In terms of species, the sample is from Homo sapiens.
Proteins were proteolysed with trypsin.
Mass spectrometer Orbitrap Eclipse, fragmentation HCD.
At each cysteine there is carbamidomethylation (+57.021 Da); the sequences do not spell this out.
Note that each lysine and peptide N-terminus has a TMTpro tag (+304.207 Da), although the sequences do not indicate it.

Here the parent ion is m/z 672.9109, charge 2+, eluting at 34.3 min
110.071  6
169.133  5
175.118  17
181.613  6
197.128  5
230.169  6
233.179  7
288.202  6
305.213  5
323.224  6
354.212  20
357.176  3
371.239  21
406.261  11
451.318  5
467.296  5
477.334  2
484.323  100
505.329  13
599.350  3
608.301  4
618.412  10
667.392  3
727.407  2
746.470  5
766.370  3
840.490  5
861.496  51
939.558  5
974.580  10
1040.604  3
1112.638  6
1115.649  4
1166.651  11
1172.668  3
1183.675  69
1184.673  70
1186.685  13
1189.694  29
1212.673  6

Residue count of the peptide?
Residues: 9.

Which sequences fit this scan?
  TVLQDIPVR (high)

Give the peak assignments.
169.133: int(PV-CO), 175.118: y1, 197.128: int(PV), 305.213: whole tag, 354.212: y3-NH3, 357.176: int(LQD), 371.239: y3, 406.261: b1, 467.296: y4-NH3, 477.334: a2, 484.323: y4, 505.329: b2, 599.350: y5, 618.412: b3, 727.407: y6, 746.470: b4, 840.490: y7, 861.496: b5, 939.558: y8, 974.580: b6

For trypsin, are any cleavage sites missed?
None.

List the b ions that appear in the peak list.
b1, b2, b3, b4, b5 and b6.

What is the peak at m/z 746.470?
The ion b4 accounts for m/z 746.470: the first 4 residues (TVLQ), charge 1+.

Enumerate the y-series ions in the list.
y1, y3, y4, y5, y6, y7 and y8.